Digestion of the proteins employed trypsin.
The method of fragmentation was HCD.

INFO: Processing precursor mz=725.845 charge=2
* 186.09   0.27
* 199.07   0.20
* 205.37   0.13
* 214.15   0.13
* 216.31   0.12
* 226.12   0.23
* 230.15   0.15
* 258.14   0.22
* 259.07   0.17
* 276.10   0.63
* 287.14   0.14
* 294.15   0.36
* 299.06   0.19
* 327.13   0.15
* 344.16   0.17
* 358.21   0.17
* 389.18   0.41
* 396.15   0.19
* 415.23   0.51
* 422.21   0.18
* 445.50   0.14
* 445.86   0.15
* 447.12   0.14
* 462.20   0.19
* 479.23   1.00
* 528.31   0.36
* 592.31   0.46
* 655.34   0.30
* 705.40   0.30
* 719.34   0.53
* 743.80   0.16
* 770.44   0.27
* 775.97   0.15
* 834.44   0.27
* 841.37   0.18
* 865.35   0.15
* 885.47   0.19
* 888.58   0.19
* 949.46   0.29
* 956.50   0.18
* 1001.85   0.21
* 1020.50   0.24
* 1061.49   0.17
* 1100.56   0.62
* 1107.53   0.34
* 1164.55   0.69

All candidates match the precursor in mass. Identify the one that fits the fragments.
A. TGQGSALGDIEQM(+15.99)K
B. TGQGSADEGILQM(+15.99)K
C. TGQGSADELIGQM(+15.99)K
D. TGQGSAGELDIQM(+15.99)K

The answer is TGQGSADELIGQM(+15.99)K, option C. Series b and y, matched ions: 8 for A, 10 for B, 12 for C and 8 for D.

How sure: firm, 99%
Annotated peaks: 479.23 = y4, 1164.55 = y11, 1100.56 = y11-CH4SO, 415.23 = y4-CH4SO, 592.31 = y5, 528.31 = y5-CH4SO, 294.15 = y2, 1107.53 = y10, 705.40 = y6, 949.46 = y8, 770.44 = y7-CH4SO, 834.44 = y7, 1020.50 = y9, 885.47 = y8-CH4SO, 462.20 = y4-NH3, 422.21 = y3, 956.50 = y9-CH4SO, 841.37 = b9-H2O, 358.21 = y3-CH4SO, 344.16 = b4, 230.15 = y2-CH4SO, 327.13 = b4-NH3, 287.14 = b3